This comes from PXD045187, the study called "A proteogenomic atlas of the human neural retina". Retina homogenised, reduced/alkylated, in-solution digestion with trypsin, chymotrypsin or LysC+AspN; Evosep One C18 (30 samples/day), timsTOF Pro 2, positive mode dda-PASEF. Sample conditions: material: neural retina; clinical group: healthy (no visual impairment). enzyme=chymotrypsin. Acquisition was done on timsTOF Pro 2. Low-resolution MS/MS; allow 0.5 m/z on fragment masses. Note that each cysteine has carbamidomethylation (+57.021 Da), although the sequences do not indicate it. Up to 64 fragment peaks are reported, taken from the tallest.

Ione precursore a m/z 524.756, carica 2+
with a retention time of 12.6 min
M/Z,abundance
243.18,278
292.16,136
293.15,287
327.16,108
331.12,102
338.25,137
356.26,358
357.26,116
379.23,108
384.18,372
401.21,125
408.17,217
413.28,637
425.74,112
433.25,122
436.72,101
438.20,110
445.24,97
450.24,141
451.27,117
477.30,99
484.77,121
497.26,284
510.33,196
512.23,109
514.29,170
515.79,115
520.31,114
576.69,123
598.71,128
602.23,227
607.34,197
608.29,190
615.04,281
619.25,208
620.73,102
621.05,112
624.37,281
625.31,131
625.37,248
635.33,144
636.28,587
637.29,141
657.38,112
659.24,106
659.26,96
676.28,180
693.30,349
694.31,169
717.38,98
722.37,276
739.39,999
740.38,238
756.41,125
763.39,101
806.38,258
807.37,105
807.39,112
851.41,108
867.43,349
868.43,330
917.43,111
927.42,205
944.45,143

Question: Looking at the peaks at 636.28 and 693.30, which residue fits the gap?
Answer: Here the gap is 57.02, a match for glycine (G) with its residue mass of 57.02.

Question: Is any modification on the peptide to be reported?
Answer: Negative.

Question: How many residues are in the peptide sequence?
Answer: 9 residues.

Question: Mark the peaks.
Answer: y_5 at 636.28 | y_6 +G at 693.30 | y_7 +L at 806.38 | b_2 +NK at 243.18 | b_3 +L at 356.26 | b_4 +G at 413.28 | b_5 +P at 510.33 | b_6 +N at 624.37 | b_7 +D at 739.39 | b_8 +Q at 867.43 | y_2-H2O at 292.16 | y_2-NH3 at 293.15 | y_3-NH3 at 408.17 | y_5-NH3 at 619.25 | y_6-NH3 at 676.28 | y_8-NH3 at 917.43 | b_3-H2O at 338.25 | b_6-NH3 at 607.34 | b_7-NH3 at 722.37 | precursor-H2O++ at 515.79 | b_3 13C at 357.26 | b_6 13C at 625.31 | y_5 13C at 637.29 | y_6 13C at 694.31 | b_7 13C at 740.38 | y_7 13C at 807.37

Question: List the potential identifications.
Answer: NKLGPNDQY
Confidence: 0.99

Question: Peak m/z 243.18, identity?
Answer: m/z 243.18 is labelled b_2, which refers to the first 2 residues (NK), charge 1+.

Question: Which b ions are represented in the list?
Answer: b2, b3, b4, b5, b6, b7 and b8.

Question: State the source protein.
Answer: Cytochrome c oxidase subunit NDUFA4 (NDUFA4, O00483), residues 54 to 62.